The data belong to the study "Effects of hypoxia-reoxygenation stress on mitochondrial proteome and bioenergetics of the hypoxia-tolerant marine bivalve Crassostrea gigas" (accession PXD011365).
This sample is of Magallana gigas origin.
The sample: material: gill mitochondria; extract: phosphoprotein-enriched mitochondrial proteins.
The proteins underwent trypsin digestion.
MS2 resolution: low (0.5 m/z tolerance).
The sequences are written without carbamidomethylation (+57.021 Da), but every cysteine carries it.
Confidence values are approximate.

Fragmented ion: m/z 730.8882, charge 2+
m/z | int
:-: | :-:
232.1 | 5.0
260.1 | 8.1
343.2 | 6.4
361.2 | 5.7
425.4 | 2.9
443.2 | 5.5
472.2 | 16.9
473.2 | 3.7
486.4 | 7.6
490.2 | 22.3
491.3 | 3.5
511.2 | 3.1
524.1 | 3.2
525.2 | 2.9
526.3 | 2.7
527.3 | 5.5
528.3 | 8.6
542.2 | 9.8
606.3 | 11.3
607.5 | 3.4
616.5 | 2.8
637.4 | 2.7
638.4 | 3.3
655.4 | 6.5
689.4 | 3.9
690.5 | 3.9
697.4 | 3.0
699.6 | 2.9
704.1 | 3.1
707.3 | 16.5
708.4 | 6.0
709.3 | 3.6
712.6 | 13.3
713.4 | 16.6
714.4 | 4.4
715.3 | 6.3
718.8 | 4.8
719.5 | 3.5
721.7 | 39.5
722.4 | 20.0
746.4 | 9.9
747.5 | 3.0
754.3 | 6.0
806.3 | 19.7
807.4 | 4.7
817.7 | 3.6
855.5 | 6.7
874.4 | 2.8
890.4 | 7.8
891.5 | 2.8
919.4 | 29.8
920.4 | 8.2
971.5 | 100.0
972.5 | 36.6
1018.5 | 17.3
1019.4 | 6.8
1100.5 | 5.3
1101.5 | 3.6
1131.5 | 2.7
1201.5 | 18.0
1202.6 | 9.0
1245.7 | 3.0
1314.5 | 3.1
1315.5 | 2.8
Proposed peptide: SQNLVIVTGNSGSGK (prob. 99%)
Mods: none | Formula: C60H105N19O23 | Calculated monoisotopic mass: 1459.7631 Da | Precursor mass error: -0.8 ppm | Intensity explained: 35% | Bond coverage: 8 of 14
Annotated peaks: 443.2 (b4); 542.2 (b5); 606.3 (y7); 637.4 (b6-H2O); 638.4 (b6-NH3); 655.4 (b6); 689.4 (y8-H2O); 707.3 (y8); 708.4 (y8 iso1); 721.7 (precursor-H2O(2+)); 754.3 (b7); 806.3 (y9); 807.4 (y9 iso1); 855.5 (b8); 919.4 (y10); 920.4 (y10 iso1); 1018.5 (y11); 1019.4 (y11 iso1); 1131.5 (y12); 1245.7 (y13); 1314.5 (b14); 1315.5 (b14 iso1)